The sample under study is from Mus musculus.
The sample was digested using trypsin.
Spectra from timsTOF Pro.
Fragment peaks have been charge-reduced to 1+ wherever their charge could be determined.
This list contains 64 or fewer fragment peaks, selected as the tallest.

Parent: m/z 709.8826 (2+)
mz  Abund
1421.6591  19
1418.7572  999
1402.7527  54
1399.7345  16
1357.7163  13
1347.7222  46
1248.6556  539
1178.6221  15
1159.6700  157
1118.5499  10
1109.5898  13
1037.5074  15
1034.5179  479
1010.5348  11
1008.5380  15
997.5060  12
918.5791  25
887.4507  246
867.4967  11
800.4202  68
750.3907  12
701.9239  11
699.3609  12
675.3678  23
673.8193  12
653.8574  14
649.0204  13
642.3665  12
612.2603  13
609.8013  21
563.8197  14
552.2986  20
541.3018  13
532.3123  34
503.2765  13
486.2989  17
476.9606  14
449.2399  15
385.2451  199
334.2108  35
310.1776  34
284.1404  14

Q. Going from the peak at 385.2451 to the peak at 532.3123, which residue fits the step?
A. The separation is 147.0672, consistent with phenylalanine (F) at residue mass 147.0684.

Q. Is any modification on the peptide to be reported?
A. Yes. To report: hydroxyisobutyrylation on K3.

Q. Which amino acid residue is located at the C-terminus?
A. Lysine, K.

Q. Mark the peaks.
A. y2 (310.1776); y4 (552.2986); y6 (800.4202); y7 (887.4507); y8 (1034.5179); y9 (1248.6556); y10 (1347.7222); b3 (385.2451); b4 (532.3123); b9 (1109.5898); precursor (1418.7572); internal-K(hib)FS (449.2399)

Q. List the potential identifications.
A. AVK(hib)FSTFELYK
Conf.: fairly confident

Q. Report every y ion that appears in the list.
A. y2, y4, y6, y7, y8, y9 and y10.

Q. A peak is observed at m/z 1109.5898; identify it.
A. Peak at m/z 1109.5898, assigned b9: the first 9 residues (AVKFSTFEL), charge 1+.